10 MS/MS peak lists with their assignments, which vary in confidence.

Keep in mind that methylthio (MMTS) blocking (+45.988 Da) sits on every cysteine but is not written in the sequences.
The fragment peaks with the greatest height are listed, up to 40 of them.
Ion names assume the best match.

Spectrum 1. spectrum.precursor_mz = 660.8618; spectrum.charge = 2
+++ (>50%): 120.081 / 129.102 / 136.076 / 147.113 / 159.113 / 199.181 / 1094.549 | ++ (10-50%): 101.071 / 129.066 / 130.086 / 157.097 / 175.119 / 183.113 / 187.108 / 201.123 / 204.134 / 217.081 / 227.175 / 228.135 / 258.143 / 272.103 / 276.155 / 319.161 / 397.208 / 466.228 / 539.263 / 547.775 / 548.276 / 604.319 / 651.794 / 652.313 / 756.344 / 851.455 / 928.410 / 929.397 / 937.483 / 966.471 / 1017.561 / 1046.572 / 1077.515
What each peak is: -
Ranked matches: unidentified

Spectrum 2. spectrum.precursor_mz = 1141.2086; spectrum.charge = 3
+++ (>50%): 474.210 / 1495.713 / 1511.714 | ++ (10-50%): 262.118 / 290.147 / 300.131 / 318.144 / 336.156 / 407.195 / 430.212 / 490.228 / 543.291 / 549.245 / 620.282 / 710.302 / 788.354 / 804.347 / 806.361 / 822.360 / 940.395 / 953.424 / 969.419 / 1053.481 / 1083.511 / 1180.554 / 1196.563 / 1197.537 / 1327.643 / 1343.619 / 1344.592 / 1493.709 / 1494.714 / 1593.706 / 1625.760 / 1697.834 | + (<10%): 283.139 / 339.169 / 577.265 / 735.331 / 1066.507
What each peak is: 290.15: y2 | 822.36: y6 | 969.42: y7 | 1196.56: y9 | 1343.62: y10 | 1511.71: y12 | 1625.76: y13 | 336.16: b3 | 407.20: b4 | 710.30: b7 | 804.35: y6-H2O | 1493.71: y12-H2O | 318.14: b3-H2O | 490.23: b5-H2O | 577.27: b6-H2O | 940.40: b9-H2O | 1053.48: b10-H2O | 262.12: int. FN | 283.14: int. ANP | 300.13: int. NNA | 430.21: int. NPAF | 543.29: int. PAFNL | 1494.71: y12-H2O M+1
Ranked matches: {"ATYATSDFTLLELNNAANPAFNLFW(diox)AGWDR": "outside chance", "ATYATSDFTLLELNNAANPAFNLFWAGW(diox)DR": "outside chance"}
Too few site-determining ions to place the modification firmly.

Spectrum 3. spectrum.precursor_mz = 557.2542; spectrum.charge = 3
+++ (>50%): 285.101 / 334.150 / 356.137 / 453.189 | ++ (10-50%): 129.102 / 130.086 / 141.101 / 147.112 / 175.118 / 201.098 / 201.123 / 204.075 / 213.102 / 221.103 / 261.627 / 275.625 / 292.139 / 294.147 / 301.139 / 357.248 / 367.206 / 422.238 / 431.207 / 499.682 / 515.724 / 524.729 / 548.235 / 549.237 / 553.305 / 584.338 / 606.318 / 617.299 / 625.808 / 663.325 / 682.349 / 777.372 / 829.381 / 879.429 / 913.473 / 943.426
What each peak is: 147.11: y1 | 285.10: b2 | 356.14: b3 | 453.19: b4 | 275.63: b5++ | 663.33: b6 | 777.37: b7 | 129.10: y1-H2O | 130.09: y1-NH3 | 221.10: b2-CH4SO | 292.14: b3-CH4SO | 422.24: int. PPIN
Ranked matches: {"M(ox)HAPPINM(diox)ESVHMK": "favoured", "M(ox)HAPPINMESVHM(diox)K": "outside chance"}
Too few site-determining ions to place the modification firmly.

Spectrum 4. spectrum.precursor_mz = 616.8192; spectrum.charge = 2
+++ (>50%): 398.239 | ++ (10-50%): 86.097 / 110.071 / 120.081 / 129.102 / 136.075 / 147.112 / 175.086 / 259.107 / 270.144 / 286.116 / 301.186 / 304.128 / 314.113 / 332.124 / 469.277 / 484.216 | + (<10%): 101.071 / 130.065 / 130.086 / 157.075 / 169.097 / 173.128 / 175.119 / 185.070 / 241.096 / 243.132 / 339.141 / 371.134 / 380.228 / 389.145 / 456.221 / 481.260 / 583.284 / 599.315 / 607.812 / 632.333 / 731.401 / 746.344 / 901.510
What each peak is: 147.11: y1 | 301.19: y3 | 398.24: y4 | 469.28: y5 | 632.33: y6 | 731.40: y7 | 901.51: y9 | 332.12: b2 | 389.15: b3 | 129.10: y1-H2O | 130.09: y1-NH3 | 380.23: y4-H2O | 314.11: b2-H2O | 371.13: b3-H2O | 484.22: b4-H2O | 583.28: b5-H2O | 746.34: b6-H2O | 304.13: a2 | 607.81: precursor-H2O++ | 169.10: int. AP | 86.10: imm L/I | 136.08: imm Y
Ranked matches: {"EW(ox)GLVYAPPGK": "uncertain", "W(ox)EGLVYAPPGK": "outside chance"}
These differ by one swap of neighbours.

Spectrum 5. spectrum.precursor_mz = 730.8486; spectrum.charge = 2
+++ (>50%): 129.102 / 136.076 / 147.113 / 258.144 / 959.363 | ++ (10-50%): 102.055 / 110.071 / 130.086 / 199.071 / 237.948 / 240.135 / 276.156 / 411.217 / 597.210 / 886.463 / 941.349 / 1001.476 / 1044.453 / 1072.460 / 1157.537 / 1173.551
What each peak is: 147.11: y1 | 276.16: y2 | 1001.48: y9 | 597.21: b6 | 959.36: b10 | 1072.46: b11 | 129.10: y1-H2O | 130.09: y1-NH3 | 258.14: y2-H2O | 199.07: b2-H2O | 941.35: b10-H2O | 102.06: a1 | 1044.45: a11 | 136.08: imm Y
Ranked matches: {"ESATADAGYAILEK plus a sodium ion in place of a proton (+21.982 Da), site not determined": "uncertain"}

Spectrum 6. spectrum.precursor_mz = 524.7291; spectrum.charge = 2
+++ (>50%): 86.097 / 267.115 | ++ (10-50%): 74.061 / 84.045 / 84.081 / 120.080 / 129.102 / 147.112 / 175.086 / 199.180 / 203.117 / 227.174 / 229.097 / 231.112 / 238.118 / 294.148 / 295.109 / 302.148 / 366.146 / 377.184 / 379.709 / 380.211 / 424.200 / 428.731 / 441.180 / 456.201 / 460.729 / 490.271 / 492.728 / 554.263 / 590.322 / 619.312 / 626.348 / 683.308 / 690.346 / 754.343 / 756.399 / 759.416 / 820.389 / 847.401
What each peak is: 147.11: y1 | 441.18: y3 | 554.26: y4 | 683.31: y5 | 754.34: y6 | 295.11: b2 | 366.15: b3 | 129.10: y1-H2O | 231.11: b2-CH4SO | 302.15: b3-CH4SO | 267.12: a2 | 492.73: precursor-CH4SO++ | 84.05: imm E-H2O | 84.08: imm K-NH3 | 86.10: imm L/I | 120.08: imm F
Ranked matches: {"M(ox)FAEIMM(diox)K": "uncertain", "M(ox)FAEIM(diox)MK": "outside chance"}
Too few site-determining ions to place the modification firmly.

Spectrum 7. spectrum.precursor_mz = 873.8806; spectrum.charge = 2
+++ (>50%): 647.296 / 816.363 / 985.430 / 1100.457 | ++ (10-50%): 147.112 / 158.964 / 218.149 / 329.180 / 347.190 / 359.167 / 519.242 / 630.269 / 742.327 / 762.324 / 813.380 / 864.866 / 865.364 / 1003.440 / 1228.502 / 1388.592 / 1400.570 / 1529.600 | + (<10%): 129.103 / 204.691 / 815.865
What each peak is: 147.11: y1 | 218.15: y2 | 347.19: y3 | 519.24: y5 | 647.30: y6 | 762.32: y7 | 1388.59: y14 | 816.36: y16++ | 359.17: b3 | 813.38: b8 | 985.43: b10 | 1100.46: b11 | 1228.50: b12 | 1400.57: b14 | 1529.60: b15 | 129.10: y1-H2O | 329.18: y3-H2O | 630.27: y6-NH3 | 864.87: precursor-H2O++ | 865.36: precursor-NH3++
Ranked matches: {"DSRPSQAAGDN(deam)QGDEAK": "secure"}

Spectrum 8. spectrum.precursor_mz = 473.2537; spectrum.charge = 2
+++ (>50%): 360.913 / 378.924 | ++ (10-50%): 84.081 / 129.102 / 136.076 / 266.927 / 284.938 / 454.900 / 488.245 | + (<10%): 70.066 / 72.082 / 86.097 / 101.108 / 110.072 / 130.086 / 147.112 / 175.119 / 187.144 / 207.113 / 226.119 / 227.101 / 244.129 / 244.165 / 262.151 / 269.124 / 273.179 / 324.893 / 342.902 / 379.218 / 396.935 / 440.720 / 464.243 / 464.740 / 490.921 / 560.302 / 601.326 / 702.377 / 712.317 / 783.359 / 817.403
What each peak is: 147.11: y1 | 702.38: y5 | 817.40: y6 | 244.13: b2 | 129.10: y1-H2O | 130.09: y1-NH3 | 226.12: b2-H2O | 227.10: b2-NH3 | 101.11: a1 | 464.24: precursor-H2O++ | 464.74: precursor-NH3++ | 84.08: imm K-NH3 | 86.10: imm L/I | 136.08: imm Y
Ranked matches: {"KDLEKYK with a sodium ion in place of a proton (+21.982 Da); the site is not settled": "uncertain"}

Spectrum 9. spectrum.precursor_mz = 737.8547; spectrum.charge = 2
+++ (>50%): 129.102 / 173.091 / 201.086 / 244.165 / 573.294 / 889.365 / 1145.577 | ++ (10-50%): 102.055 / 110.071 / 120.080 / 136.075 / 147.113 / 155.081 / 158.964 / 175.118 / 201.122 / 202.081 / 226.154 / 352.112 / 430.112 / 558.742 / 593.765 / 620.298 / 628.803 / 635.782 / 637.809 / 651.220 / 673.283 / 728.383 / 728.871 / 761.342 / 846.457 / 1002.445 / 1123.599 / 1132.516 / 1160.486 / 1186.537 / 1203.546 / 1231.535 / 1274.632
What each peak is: 147.11: y1 | 244.17: y2 | 620.30: y6 | 846.46: y8 | 1145.58: y11 | 573.29: y11++ | 1274.63: y12 | 637.81: y12++ | 201.09: b2 | 1160.49: b11 | 1231.54: b12 | 129.10: y1-H2O | 226.15: y2-H2O | 628.80: y12-H2O++ | 173.09: a2 | 1132.52: a11 | 1203.55: a12 | 155.08: int. GP | 102.06: imm E
Ranked matches: {"AEEPSDLIGPEAPK plus a sodium ion in place of a proton (+21.982 Da), site not determined": "probable"}

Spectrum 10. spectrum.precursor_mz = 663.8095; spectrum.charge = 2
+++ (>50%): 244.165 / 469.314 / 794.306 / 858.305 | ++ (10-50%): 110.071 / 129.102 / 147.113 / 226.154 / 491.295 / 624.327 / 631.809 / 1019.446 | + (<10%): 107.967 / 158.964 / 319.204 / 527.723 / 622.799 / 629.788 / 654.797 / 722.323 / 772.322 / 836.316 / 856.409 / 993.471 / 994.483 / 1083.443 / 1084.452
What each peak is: 147.11: y1 | 244.17: y2 | 469.31: y4 | 856.41: y7 | 993.47: y8 | 858.31: b7 | 1083.44: b9 | 129.10: y1-H2O | 226.15: y2-H2O | 794.31: b7-CH4SO | 631.81: precursor-CH4SO++ | 654.80: precursor-H2O++ | 110.07: imm H | 994.48: y8 M+1 | 1084.45: b9 M+1
Ranked matches: {"VSM(ox)HYSDPKPK + a sodium ion in place of a proton (+21.982 Da) (site open)": "probable"}

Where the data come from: The origin of the sample is Homo sapiens. Conditions of this sample: strain: HEK293T; material: cells (anti-FLAG immunoprecipitate); treatment: empty vector control; time: 48 h after transfection; extract: glycine eluate, trypsin digest. Digestion was done with trypsin. Which instrument and fragmentation? Q Exactive and HCD.